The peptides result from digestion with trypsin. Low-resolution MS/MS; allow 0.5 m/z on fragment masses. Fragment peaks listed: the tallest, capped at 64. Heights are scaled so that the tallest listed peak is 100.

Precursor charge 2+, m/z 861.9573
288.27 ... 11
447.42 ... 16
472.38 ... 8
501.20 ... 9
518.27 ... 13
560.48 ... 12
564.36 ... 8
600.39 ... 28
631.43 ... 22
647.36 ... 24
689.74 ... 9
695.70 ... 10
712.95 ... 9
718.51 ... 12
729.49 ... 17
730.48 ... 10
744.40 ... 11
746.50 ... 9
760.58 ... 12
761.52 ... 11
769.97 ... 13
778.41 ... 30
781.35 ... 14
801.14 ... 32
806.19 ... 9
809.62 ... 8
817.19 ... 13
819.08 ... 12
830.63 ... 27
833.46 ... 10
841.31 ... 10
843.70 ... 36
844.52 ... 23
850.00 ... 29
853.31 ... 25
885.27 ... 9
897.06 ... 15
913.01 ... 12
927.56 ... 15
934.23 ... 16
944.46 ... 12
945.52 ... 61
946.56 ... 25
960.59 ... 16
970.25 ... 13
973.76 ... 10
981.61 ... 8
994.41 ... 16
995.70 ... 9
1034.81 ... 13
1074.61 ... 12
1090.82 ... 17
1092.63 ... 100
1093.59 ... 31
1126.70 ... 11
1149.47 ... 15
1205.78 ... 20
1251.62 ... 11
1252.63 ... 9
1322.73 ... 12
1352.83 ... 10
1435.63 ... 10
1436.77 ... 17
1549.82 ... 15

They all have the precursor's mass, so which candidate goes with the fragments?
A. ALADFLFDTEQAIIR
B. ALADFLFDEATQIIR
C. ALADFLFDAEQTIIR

A.

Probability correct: 0.99
Ion assignments: y2 (288.27); y4 (472.38); b5 (518.27); y5 (600.39); b6 (631.43); y6 (729.49); y6 13C (730.48); y13++ (769.97); b7 (778.41); y7 (830.63); y8-H2O (927.56); y8 (945.52); y8 13C (946.56); b9 (994.41); y9-H2O (1074.61); y9 (1092.63); y9 13C (1093.59); y10 (1205.78); b11 (1251.62); b11 13C (1252.63); b12 (1322.73); y11 (1352.83); b13 (1435.63)